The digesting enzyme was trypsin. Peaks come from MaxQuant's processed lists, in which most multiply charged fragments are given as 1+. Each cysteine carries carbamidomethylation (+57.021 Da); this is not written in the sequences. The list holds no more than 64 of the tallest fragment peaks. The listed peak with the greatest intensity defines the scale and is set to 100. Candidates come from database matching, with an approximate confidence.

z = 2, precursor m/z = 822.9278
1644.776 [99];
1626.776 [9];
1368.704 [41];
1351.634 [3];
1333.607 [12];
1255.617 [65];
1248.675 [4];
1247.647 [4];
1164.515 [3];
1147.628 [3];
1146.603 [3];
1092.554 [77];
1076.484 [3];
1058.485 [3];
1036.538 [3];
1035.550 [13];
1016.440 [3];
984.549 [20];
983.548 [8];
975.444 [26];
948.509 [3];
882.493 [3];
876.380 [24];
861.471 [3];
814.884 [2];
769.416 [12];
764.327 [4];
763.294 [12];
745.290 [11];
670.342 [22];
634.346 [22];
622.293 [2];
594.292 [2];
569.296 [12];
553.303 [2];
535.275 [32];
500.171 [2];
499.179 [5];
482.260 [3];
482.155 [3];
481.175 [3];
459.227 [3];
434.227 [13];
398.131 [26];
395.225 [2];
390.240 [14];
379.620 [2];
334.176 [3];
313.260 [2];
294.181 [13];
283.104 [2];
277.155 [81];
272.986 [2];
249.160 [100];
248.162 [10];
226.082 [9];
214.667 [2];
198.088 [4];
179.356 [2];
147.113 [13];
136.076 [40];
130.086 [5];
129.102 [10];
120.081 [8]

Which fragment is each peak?
147.113,y1
248.162,y2
434.227,y4
535.275,y5
634.346,y6
861.471,y8
948.509,y9
1092.554,y11
1255.617,y12
1368.704,y13
277.155,b2
390.240,b3
553.303,b4
129.102,y1-18
130.086,y1-17
249.160,a2
334.176,int LYG
136.076,immonium Y

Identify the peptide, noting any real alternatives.
YILYGSSNIVTGETK
Confidence: 99%

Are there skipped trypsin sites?
It has none.

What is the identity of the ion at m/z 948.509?
m/z: 948.509 | Ion: y9 | Description: the last 9 residues (SNIVTGETK), charge 1+